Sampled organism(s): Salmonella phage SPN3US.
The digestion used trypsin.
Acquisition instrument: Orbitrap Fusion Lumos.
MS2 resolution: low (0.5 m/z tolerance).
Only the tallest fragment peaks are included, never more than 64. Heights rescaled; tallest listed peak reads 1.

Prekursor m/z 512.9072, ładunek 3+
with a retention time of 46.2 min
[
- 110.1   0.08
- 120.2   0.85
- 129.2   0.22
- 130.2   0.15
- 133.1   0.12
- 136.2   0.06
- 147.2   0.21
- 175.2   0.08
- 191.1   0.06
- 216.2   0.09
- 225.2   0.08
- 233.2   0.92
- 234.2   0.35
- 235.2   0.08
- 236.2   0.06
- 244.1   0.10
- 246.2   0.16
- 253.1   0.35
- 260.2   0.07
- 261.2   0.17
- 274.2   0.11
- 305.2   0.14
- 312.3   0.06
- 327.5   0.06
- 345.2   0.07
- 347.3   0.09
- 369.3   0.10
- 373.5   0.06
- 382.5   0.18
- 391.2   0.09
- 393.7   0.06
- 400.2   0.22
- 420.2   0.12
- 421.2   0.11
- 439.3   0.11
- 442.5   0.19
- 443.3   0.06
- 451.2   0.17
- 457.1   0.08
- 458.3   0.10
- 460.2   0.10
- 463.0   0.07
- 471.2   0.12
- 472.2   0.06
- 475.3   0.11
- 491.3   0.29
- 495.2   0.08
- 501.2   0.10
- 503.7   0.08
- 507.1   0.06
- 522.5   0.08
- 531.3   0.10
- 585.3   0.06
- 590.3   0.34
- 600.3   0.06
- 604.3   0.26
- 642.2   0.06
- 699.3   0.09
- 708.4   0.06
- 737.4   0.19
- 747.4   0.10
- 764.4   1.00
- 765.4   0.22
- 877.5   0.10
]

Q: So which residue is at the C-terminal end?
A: The residue is lysine (K).

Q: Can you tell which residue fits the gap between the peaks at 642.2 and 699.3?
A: The separation is 57.1, consistent with glycine (G) at residue mass 57.0.

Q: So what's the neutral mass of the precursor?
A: The value is 1535.700 Da, the product of (m/z − 1.00728) and 3.

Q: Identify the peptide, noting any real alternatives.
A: DHFANGGTFDQISK - confident

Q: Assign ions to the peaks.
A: 110.1 (immonium H), 120.2 (immonium F), 147.2 (y1), 225.2 (a2), 253.1 (b2), 347.3 (y3), 369.3 (y6^2+), 400.2 (b3), 420.2 (y7^2+), 439.3 (y8-18^2+), 443.3 (a4), 458.3 (y4-17), 471.2 (b4), 475.3 (y4), 585.3 (b5), 590.3 (y5), 642.2 (b6), 699.3 (b7), 737.4 (y6), 877.5 (y8-18)

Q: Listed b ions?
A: b2, b3, b4, b5, b6 and b7.

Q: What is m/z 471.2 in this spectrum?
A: mz=471.2; ion=b4; description=the first 4 residues (DHFA), charge 1+